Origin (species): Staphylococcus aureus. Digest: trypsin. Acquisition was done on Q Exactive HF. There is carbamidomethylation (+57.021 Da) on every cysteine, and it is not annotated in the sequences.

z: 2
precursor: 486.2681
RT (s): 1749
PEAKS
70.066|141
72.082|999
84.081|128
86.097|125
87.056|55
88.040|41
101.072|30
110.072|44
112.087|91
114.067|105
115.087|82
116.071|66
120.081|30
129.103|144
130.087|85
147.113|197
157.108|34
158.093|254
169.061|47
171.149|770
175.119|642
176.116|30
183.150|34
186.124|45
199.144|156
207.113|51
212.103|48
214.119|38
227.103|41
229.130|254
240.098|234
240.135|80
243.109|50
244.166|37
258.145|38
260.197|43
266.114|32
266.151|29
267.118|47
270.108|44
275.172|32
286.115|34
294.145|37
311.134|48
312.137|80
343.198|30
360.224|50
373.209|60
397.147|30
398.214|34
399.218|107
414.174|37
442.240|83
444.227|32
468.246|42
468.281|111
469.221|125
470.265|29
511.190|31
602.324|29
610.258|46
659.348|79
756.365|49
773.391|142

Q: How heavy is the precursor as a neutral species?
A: From (m/z − 1.00728) × 2 we get 970.522 Da.

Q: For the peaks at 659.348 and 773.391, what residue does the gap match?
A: Gap 114.043: asparagine (N), residue mass 114.043.

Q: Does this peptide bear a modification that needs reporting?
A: No, none to report.

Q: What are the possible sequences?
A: VVNGNQNVK, almost certain, 99%

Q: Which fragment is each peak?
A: 147.113 y1, 360.224 y3, 602.324 y5, 659.348 y6, 773.391 y7, 199.144 b2, 129.103 y1-H2O, 130.087 y1-NH3, 343.198 y3-NH3, 756.365 y7-NH3, 171.149 a2, 286.115 NGN internal, 414.174 NGNQ internal, 72.082 immonium V, 84.081 immonium K-NH3, 87.056 immonium N, 101.072 immonium Q

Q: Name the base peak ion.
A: The ion immonium V gives the peak at m/z 72.082; it corresponds to the immonium ion of valine.

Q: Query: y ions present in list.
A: y1, y3, y5, y6 and y7.

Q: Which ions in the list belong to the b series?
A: b2.